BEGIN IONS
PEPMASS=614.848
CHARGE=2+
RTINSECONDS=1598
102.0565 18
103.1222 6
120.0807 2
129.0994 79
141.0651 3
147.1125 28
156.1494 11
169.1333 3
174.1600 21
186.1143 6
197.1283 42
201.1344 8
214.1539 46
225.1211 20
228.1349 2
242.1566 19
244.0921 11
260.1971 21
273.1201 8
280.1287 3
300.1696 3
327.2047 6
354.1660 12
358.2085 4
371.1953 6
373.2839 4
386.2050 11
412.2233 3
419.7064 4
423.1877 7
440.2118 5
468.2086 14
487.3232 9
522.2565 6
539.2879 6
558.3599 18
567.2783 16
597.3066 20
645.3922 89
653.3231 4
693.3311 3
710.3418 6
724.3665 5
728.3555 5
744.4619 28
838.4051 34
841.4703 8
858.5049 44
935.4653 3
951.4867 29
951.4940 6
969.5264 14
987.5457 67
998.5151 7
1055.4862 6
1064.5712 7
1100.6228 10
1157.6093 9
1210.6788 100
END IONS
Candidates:
1. QLENVSANIIK (confidence 0.99)
Elemental formula: C53H93N15O18 | Share of listed intensity explained: 57% | Backbone bonds with an ion: 10 of 10 | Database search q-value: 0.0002 | Observed mass: 1227.681 Da | Stretches of unproven order: none
Peak annotations:
147.1125 y1
260.1971 y2
373.2839 y3
487.3232 y4
558.3599 y5
645.3922 y6
744.4619 y7
858.5049 y8
987.5457 y9
1100.6228 y10
371.1953 b3
841.4703 y8-NH3
969.5264 y9-H2O
225.1211 b2-NH3
354.1660 b3-NH3
468.2086 b4-NH3
567.2783 b5-NH3
653.3231 b6-H2O
724.3665 b7-H2O
838.4051 b8-H2O
951.4867 b9-H2O
1064.5712 b10-H2O
214.1539 a2
228.1349 NI internal
244.0921 EN internal
273.1201 SAN internal
386.2050 SANI internal

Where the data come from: Digestion of the proteins employed trypsin.